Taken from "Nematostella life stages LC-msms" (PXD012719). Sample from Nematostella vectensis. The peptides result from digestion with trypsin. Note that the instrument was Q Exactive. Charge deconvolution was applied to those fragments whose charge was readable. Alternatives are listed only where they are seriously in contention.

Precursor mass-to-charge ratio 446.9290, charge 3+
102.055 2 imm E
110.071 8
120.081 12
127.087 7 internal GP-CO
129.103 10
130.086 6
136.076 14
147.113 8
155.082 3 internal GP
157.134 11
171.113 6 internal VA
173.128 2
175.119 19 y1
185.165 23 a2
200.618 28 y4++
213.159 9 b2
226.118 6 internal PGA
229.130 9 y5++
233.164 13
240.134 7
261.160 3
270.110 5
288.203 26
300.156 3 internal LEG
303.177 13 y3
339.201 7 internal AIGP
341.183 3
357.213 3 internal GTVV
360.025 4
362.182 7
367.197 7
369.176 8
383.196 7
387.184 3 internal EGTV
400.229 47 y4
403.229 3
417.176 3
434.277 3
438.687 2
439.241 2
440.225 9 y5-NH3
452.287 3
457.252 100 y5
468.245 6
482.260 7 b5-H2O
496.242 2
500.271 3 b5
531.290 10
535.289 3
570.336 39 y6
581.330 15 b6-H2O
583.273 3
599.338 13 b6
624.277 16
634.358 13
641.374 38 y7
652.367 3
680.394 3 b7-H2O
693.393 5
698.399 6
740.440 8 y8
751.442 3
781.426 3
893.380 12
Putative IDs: {"VLEGTVVAIGPGAR": 0.99}
Elemental formula: C59H103N17O18; Calculated monoisotopic mass: 1337.7667 Da; Mass error: -1.1 ppm; Explained intensity: 62%; Bond coverage: 9 of 13; Protein match: 10 kDa heat shock protein, mitochondrial (NEMVEDRAFT_v1g178050, A7RHS8); Residues the ladder does not order: V1-L2, E3-T5, G12-A13